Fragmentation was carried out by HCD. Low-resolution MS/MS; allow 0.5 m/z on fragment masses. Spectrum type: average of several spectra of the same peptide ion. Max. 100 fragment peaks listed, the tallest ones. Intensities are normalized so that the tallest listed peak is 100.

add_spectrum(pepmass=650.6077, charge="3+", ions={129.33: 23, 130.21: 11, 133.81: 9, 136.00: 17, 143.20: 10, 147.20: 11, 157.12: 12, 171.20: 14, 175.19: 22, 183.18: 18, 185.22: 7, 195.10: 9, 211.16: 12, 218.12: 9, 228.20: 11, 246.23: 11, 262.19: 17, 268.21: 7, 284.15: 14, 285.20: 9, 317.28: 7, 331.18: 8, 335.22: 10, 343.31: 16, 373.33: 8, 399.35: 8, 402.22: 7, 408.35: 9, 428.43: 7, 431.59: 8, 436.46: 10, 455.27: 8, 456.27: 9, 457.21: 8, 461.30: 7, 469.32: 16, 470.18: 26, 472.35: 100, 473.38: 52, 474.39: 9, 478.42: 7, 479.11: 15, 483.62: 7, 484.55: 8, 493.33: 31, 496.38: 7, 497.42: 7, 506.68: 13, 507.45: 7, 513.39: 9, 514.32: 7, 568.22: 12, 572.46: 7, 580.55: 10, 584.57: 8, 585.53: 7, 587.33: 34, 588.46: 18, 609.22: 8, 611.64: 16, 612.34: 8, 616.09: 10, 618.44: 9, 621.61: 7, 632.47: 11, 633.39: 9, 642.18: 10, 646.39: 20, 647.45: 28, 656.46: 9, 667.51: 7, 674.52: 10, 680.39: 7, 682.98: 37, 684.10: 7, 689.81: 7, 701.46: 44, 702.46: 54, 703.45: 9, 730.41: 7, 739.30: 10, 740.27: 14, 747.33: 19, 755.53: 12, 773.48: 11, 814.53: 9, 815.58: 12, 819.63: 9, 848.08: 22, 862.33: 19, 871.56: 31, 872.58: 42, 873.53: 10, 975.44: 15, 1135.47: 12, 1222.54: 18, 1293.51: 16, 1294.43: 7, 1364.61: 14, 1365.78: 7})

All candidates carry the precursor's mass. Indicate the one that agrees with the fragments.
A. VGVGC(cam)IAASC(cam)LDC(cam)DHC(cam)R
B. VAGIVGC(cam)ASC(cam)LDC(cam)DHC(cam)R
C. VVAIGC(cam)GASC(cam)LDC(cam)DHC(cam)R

A.

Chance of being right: 0.99
Matched peaks:
175.19 y1 +R
335.22 y2 +C(cam)
472.35 y3 +H
587.33 y4 +D
747.33 y5 +C(cam)
862.33 y6 +D
975.44 y7 +L
1135.47 y8 +C(cam)
1222.54 y9 +S
1293.51 y10 +A
647.45 y10++
1364.61 y11 +A
682.98 y11++
739.30 y12++ +I
493.33 y12+++
819.63 y13++ +C(cam)
848.08 y14++ +G
815.58 b9
317.28 y2-H2O
399.35 b9-H2O++
228.20 a3
157.12 b2 or y1-H2O
408.35 b9++ or y9+++
455.27 b5-H2O or y3-NH3
1294.43 y10 isotope
1365.78 y11 isotope